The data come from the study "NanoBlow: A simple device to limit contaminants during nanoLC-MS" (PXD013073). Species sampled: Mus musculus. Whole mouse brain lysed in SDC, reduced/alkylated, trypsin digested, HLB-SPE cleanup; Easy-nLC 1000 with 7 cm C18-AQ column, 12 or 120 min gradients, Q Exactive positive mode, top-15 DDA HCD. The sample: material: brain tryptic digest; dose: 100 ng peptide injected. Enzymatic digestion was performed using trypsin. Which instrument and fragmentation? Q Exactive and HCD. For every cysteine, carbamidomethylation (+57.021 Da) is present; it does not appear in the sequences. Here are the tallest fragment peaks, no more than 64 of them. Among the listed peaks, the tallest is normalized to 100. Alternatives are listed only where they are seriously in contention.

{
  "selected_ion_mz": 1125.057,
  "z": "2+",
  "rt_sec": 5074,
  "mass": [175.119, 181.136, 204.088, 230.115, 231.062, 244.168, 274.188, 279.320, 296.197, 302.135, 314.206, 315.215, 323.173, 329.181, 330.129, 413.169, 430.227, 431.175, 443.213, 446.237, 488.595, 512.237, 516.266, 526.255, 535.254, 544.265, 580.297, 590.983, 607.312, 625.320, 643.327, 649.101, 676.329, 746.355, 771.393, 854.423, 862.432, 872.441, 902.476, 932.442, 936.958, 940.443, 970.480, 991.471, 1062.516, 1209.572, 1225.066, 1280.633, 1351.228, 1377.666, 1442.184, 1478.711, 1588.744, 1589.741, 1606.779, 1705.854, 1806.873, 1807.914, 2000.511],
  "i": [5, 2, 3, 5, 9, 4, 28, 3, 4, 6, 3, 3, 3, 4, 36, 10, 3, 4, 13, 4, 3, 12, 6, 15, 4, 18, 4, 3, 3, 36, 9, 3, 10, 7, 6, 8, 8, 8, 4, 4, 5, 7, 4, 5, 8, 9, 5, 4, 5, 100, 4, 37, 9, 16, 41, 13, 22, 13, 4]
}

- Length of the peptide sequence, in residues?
  The peptide has 21 residues.

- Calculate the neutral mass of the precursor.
  Subtract 1.00728 from the m/z and multiply the result by 2: 2248.099 Da.

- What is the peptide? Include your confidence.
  {"N(deam)DVITVQTPAFAESVTEGDVR": "98%"}

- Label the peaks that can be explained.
  175.119: y1
230.115: int(QT)
231.062: b2
274.188: y2
296.197: int(VIT-H2O)
302.135: a3
314.206: int(VIT)
329.181: int(TVQ)
330.129: b3
443.213: b4
446.237: y4
516.266: a5
526.255: b5-H2O
544.265: b5
625.320: b6-H2O
643.327: b6
676.329: y6
771.393: b7
854.423: b8-H2O
862.432: y8
872.441: b8
991.471: y9
1062.516: y10
1209.572: y11
1280.633: y12
1377.666: y13
1478.711: y14
1588.744: y15-H2O
1589.741: y15-NH3
1606.779: y15
1705.854: y16
1806.873: y17

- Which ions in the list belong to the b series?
  b2, b3, b4, b5, b6, b7 and b8.

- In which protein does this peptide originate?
  Dihydrolipoyllysine-residue succinyltransferase component of 2-oxoglutarate dehydrogenase complex, mitochondrial (Dlst, Q9D2G2), residues 69 to 89.